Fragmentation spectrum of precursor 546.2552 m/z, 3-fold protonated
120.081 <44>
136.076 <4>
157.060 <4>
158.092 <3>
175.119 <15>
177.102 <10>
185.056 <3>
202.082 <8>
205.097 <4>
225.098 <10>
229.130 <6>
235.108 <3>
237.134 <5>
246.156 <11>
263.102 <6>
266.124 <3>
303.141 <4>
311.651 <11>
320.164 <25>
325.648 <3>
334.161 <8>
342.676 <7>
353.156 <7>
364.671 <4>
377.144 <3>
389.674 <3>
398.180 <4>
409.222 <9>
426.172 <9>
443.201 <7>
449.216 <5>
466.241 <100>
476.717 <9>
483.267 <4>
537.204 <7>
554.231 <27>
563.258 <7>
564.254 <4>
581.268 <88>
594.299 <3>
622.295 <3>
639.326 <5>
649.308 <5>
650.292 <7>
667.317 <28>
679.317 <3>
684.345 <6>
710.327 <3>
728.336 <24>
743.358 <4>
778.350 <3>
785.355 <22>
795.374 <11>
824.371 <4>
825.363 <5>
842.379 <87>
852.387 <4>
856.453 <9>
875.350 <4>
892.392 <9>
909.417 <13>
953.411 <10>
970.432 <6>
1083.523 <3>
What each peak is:
* 175.12 = y1 +R
* 246.16 = y2 +A
* 409.22 = y3 +Y
* 466.24 = y4 +G
* 581.27 = y5 +D
* 728.34 = y6 +F
* 364.67 = y6²⁺
* 785.36 = y7 +G
* 842.38 = y8 +G
* 970.43 = y9 +Q
* 1083.52 = y10 +L
* 202.08 = b2 +SN
* 426.17 = b4 +SH
* 554.23 = b5 +Q
* 667.32 = b6 +L
* 334.16 = b6²⁺
* 795.37 = b7 +Q
* 909.42 = b9 +GG
* 158.09 = y1-NH3
* 229.13 = y2-NH3
* 449.22 = y4-NH3
* 563.26 = y5-H2O
* 710.33 = y6-H2O
* 824.37 = y8-H2O
* 953.41 = y9-NH3
* 476.72 = y9-H2O²⁺
* 185.06 = b2-NH3
* 537.20 = b5-NH3
* 649.31 = b6-H2O
* 650.29 = b6-NH3
* 325.65 = b6-NH3²⁺
* 778.35 = b7-NH3
* 389.67 = b7-NH3²⁺
* 892.39 = b9-NH3
* 398.18 = a4
* 177.10 = internal-GF-CO
* 205.10 = internal-GF
* 225.10 = internal-SH
* 235.11 = internal-YA
* 263.10 = internal-FD
* 266.12 = internal-HQ
* 353.16 = internal-SHQ
* 377.14 = internal-GGFD
* 120.08 = immonium F
* 136.08 = immonium Y
Call: SNSHQLQGGFDGYAR (prob. 99%)
PTMs: none | Precursor mass error: +2.9 ppm

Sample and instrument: This sample is of Homo sapiens origin. Ion dissociation was performed by HCD.